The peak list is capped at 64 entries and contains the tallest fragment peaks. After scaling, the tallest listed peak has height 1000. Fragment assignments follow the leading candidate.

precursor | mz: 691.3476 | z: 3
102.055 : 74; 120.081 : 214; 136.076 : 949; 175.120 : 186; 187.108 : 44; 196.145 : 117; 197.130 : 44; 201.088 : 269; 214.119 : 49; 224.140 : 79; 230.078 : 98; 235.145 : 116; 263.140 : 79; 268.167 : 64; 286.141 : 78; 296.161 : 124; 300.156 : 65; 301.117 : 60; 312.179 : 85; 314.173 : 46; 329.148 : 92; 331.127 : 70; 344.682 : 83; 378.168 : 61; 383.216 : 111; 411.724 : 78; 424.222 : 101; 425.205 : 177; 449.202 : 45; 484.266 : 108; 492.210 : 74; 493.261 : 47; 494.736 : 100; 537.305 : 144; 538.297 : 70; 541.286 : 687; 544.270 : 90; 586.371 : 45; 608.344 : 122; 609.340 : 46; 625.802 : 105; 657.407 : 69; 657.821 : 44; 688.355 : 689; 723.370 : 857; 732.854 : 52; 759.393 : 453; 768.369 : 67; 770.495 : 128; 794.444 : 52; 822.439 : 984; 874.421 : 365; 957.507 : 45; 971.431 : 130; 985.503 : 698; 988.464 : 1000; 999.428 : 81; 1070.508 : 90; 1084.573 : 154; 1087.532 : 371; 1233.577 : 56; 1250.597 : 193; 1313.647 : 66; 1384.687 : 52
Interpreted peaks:
y1+ +R: 175.120
y2+ +H: 312.179
y3+ +A: 383.216
y4+ +T: 484.266
y5+ +G: 541.286
y6+ +F: 688.355
y6++: 344.682
y7+ +A: 759.393
y8+ +D: 874.421
y9+ +N: 988.464
y9++: 494.736
y10+ +V: 1087.532
y10++: 544.270
y11+ +Y: 1250.597
y11++: 625.802
b7+: 723.370
b8+ +V: 822.439
b9+ +Y: 985.503
b10+ +V: 1084.573
b12+ +ND: 1313.647
b13+ +A: 1384.687
y9-NH3+: 971.431
y10-NH3+: 1070.508
y11-NH3+: 1233.577
b2-H2O+: 224.140
b3-NH3+: 296.161
b4-H2O+: 424.222
b4-NH3+: 425.205
b5-H2O+: 537.305
b6-H2O+: 608.344
a8+: 794.444
a9+: 957.507
internal AE: 201.088
internal VN: 214.119
internal ND: 230.078
internal VY-CO: 235.145
internal VY: 263.140
internal NDA: 301.117
internal LAE: 314.173
internal VND: 329.148
internal YVND: 492.210
imm. E: 102.055
imm. F: 120.081
imm. Y: 136.076
Proposed peptide: QLAELAD(-h2o)VYVNDAFGTAHR
Confidence: weak, 50%
Alternatives: QLAE(-h2o)LADVYVNDAFGTAHR - very weak, 20%; anything else - very weak, 30%
The site of the modification is ambiguous.

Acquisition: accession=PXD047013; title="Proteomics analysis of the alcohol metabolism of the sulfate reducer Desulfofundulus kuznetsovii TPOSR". The biological source of the sample is Desulfofundulus sp. TPOSR. Sample details: strain: TPOSR (DSM 110707); genome: GCF_011393055.1; material: cells; treatment: lactate (20 mM) as electron donor; time: mid-exponential phase. The digestion used trypsin. Note that the data were acquired on Orbitrap Exploris 480 with HCD fragmentation.